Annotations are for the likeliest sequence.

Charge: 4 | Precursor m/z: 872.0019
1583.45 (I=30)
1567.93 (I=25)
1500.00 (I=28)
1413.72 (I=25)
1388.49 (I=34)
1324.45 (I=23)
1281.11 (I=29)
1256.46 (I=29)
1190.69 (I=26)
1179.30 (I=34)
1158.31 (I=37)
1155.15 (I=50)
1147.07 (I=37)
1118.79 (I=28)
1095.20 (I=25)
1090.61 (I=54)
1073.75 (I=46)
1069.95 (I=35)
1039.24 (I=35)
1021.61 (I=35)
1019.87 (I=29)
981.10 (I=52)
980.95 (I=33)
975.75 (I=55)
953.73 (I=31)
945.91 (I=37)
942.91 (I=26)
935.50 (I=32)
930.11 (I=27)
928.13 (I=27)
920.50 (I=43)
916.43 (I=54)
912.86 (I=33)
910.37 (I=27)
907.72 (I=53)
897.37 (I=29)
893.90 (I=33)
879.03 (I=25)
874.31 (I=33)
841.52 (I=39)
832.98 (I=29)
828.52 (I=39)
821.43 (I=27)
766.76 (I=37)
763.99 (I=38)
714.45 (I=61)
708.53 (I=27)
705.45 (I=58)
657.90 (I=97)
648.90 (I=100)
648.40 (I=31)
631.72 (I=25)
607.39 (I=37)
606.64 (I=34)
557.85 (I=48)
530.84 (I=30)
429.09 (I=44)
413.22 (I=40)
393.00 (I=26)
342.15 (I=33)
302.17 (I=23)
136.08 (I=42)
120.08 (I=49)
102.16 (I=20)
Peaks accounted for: 136.08 is Imm-Y, 557.85 is b6²⁺, 607.39 is b7²⁺, 648.90 is b8-H2O²⁺, 657.90 is b8²⁺, 705.45 is b9-H2O²⁺, 714.45 is b9²⁺, 763.99 is b10²⁺, 821.43 is y7, 828.52 is b11²⁺, 879.03 is b12²⁺, 920.50 is y8, 1090.61 is y10
Call: (+229.16)-K(+229.16)EVVEAVTIVETPPM(+15.99)VVVGIVGYVETPR - fairly confident, 90%
Calculated mass: 3483.9668 Da
Matched intensity: 28%
Cleavages seen: 10 of 27
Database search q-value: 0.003
Species: Rattus norvegicus
Observed mass: 3483.978 Da

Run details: This one is from Rattus norvegicus. Sample conditions: strain: INS-1E; material: cell lysate; medium: Krebs-Ringer bicarbonate HEPES buffer; multiplexed conditions: high glucose 16.7 mM and low glucose 2.5 mM at 5, 30 and 60 min. Cleavage enzyme: trypsin. Acquisition was done on LTQ Orbitrap Elite.